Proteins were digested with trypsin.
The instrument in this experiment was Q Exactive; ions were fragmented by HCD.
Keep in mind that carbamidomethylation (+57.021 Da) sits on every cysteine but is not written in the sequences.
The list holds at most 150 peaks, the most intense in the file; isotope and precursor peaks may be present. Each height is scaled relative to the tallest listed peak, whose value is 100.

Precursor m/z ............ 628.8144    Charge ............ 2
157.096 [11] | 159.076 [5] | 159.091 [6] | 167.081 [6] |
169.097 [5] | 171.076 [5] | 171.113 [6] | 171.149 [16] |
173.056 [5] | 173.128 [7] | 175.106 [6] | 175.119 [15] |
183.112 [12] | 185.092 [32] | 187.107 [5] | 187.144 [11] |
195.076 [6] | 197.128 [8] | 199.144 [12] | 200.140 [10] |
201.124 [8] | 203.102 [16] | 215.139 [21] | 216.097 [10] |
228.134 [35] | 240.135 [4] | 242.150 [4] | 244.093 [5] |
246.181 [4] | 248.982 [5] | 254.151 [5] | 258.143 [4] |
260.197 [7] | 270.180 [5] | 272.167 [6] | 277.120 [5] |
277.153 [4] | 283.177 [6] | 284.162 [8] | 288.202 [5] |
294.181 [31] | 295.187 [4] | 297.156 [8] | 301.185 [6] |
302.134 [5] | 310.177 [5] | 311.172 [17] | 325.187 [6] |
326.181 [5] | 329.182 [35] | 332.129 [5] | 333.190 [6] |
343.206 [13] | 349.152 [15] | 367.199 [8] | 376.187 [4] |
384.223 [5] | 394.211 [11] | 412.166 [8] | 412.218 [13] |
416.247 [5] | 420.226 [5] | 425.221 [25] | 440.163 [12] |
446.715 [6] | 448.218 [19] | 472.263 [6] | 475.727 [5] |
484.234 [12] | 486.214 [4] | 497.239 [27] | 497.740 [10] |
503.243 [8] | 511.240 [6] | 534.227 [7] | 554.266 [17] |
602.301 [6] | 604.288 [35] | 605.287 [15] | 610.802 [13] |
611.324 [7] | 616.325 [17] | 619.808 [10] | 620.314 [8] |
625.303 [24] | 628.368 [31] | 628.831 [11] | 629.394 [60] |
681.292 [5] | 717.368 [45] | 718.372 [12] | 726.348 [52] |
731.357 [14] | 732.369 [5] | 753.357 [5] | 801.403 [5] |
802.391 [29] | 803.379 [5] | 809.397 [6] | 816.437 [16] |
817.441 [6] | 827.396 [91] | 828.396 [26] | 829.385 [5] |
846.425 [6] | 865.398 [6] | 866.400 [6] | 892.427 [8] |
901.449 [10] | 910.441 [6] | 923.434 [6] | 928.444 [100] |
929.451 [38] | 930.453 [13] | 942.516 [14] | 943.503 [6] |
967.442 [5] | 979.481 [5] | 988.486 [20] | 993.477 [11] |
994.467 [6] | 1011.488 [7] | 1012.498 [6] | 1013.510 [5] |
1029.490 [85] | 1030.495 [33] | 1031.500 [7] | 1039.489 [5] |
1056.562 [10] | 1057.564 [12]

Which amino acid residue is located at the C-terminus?
It is lysine (K).

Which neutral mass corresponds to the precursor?
A neutral mass of 1255.614 Da follows from (m/z − 1.00728) × 2.

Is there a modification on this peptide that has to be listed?
Nope.

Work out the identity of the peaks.
294.18,y(2)
425.22,y(3)
554.27,y(4)
625.30,y(5)
726.35,y(6)
827.40,y(7)
928.44,y(8)
1029.49,y(9)
228.13,b(3)
329.18,b(4)
277.15,y(2)-NH3
910.44,y(8)-H2O
1011.49,y(9)-H2O
311.17,b(4)-H2O
412.22,b(5)-H2O
200.14,a(3)
301.19,a(4)
619.81,parent-H2O^2
171.11,internal-GL
175.11,internal-TT-CO
185.09,internal-TT-H2O
187.14,internal-LT-CO
197.13,internal-LT-H2O
203.10,internal-TT
215.14,internal-LT
302.13,internal-TAE
332.13,internal-AEM
295.19,y(2) iso1
620.31,parent-H2O^2 iso1
828.40,y(7) iso1
929.45,y(8) iso1
930.45,y(8) iso2
1012.50,y(9)-H2O iso1
1013.51,y(9)-H2O iso2
1030.50,y(9) iso1
1031.50,y(9) iso2

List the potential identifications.
* GGLTTTTAEMFK (99%)

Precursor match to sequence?
The calculated value is m/z 628.8132, and the resulting error is +1.9 ppm.

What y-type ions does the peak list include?
y2, y3, y4, y5, y6, y7, y8 and y9.